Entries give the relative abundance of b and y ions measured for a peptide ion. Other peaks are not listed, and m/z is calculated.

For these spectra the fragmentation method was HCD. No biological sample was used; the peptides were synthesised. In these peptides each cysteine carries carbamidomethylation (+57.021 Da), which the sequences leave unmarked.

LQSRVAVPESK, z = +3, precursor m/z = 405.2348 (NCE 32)
147.113 280 y1
230.624 220 y4++
234.145 999 y2
242.150 119 b2
243.145 53 b4++
292.679 37 b5++
328.198 99 b6++
363.187 94 y3
443.261 9 y8++
460.240 869 y4
486.777 811 y9++
534.296 13 b10++
550.807 766 y10++
559.309 73 y5
584.352 48 b5
630.346 38 y6
655.389 333 b6
729.414 14 y7
754.457 114 b7

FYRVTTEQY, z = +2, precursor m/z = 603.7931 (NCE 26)
182.081 999 y1
310.140 132 y2
449.227 122 b7++
467.240 82 b3
566.309 58 b4
667.356 196 b5
768.404 220 b6
897.446 911 b7

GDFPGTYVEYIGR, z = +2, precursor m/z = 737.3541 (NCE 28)
175.119 58 y1
232.140 69 y2
320.124 46 b3
345.224 45 y3
417.177 15 b4
508.288 102 y4
577.796 999 y10++
637.330 168 y5
651.330 219 y11++
736.399 233 y6
899.462 263 y7
1000.510 116 y8
1057.531 283 y9
1154.584 396 y10

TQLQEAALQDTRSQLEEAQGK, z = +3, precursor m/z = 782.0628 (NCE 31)
147.113 62 y1
202.119 54 y4++
204.134 235 y2
230.114 999 b2
332.193 121 y3
343.198 163 b3
403.230 176 y4
471.256 21 b4
495.249 14 y9++
532.273 99 y5
600.299 24 b5
623.823 169 y11++
661.315 67 y6
671.336 16 b6
681.336 47 y12++
742.373 31 b7
745.366 92 y13++
774.399 49 y7
801.908 141 y14++
837.426 181 y15++
842.437 6 b15++
872.945 251 y16++
902.458 12 y8
937.466 262 y17++
971.479 14 b17++
989.490 32 y9
1001.495 172 y18++
1058.037 289 y19++
1145.591 11 y10
1246.639 72 y11
1361.666 42 y12
1489.724 43 y13
1602.808 20 y14
1673.845 16 y15
1744.882 14 y16
1873.925 7 y17

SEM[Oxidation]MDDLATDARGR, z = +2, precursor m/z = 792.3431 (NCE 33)
175.119 159 y1
217.082 223 b2
232.140 95 y2
364.117 166 b3
373.699 37 y7++
430.241 999 y8++
459.279 658 y4
487.754 936 y9++
610.788 57 y11++
684.306 100 y12++
725.212 59 b6
859.474 156 y8
974.501 42 y9
1089.528 50 y10

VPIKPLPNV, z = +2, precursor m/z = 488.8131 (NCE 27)
118.086 24 y1
197.128 80 b2
232.129 20 y2
268.184 1 b5++
310.213 19 b3
324.726 2 b6++
329.182 133 y3
373.252 37 b7++
390.753 4 y7++
430.274 70 b8++
438.307 18 b4
439.279 999 y8++
442.266 2 y4
535.360 3 b5
539.319 43 y5
648.444 52 b6
667.414 47 y6
745.497 5 b7
780.498 78 y7
859.540 22 b8
877.551 69 y8

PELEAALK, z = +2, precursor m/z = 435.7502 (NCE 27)
147.113 403 y1
227.103 653 b2
260.197 164 y2
331.234 62 y3
340.187 186 b3
402.271 158 y4
469.229 130 b4
531.314 232 y5
540.266 146 b5
611.304 265 b6
644.398 999 y6
724.388 75 b7
773.440 771 y7

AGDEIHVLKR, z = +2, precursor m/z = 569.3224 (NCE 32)
129.066 68 b2
175.119 453 y1
244.093 289 b3
303.214 155 y2
326.716 258 y5++
373.135 460 b4
383.258 166 y6++
416.298 376 y3
447.780 219 y7++
486.219 55 b5
505.293 200 y8++
515.366 474 y4
533.804 268 y9++
623.278 237 b6
652.425 999 y5
722.347 171 b7
835.431 86 b8
894.552 63 y7
1009.579 43 y8
1066.600 19 y9